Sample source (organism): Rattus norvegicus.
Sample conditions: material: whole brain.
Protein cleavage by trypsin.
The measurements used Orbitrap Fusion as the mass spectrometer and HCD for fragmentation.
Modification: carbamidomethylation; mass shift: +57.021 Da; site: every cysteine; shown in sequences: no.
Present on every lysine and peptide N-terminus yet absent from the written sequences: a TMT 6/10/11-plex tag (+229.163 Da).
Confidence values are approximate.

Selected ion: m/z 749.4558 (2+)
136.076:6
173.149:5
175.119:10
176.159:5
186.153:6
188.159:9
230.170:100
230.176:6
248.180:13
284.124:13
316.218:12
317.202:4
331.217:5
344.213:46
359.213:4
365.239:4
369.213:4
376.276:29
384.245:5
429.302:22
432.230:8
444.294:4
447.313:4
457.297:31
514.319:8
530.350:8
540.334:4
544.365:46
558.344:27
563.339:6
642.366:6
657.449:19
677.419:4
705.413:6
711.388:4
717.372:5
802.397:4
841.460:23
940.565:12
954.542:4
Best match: NLTPADLPAK, probability 0.99
Modified residues: only the fixed ones; Theoretical neutral mass: 1496.8968 Da; Error: +0.1 ppm; Explained intensity: 74%; Cleavages seen: 7 of 9; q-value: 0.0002; Protein's organism: Rattus norvegicus; Measured neutral mass: 1496.897 Da; Stretches of unproven order: P4-D6
Identified fragments: 230.170 is whole tag, 284.124 is int(PAD), 316.218 is a1, 344.213 is b1, 376.276 is y1, 429.302 is a2, 447.313 is y2, 457.297 is b2, 530.350 is a3, 540.334 is b3-18, 544.365 is y3, 558.344 is b3, 657.449 is y4, 841.460 is b6, 940.565 is y7, 954.542 is b7